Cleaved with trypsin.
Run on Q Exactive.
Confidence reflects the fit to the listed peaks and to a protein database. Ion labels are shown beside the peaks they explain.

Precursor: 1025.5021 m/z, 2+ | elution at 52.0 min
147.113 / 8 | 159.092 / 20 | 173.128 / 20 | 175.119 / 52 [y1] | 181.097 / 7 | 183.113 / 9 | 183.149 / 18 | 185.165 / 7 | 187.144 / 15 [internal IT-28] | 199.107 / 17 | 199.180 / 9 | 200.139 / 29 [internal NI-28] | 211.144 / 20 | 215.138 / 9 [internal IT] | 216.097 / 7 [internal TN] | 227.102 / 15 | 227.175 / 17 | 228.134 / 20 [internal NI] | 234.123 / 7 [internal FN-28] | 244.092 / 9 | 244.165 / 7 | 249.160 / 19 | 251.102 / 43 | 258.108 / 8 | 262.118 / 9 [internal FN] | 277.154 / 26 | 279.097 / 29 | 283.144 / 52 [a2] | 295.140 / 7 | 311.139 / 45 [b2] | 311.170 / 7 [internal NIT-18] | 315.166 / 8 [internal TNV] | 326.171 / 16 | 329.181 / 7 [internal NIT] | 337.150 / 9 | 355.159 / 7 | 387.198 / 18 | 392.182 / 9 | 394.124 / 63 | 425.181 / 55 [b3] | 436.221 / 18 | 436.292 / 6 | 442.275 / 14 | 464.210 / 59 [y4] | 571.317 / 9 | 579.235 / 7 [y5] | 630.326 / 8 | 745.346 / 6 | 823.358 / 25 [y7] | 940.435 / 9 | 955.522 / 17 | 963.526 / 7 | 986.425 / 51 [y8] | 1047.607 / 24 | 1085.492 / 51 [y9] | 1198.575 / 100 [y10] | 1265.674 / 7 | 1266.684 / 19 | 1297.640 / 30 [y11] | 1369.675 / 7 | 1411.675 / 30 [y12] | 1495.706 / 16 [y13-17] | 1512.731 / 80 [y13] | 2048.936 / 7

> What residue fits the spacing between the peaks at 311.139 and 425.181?
Gap 114.042: asparagine (N), residue mass 114.043.

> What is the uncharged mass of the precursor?
From (m/z − 1.00728) × 2 we get 2048.990 Da.

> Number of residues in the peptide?
Peptide length = 17 residues.

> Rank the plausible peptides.
YFNITNVIVYMIDSSDR
Certainty: 0.99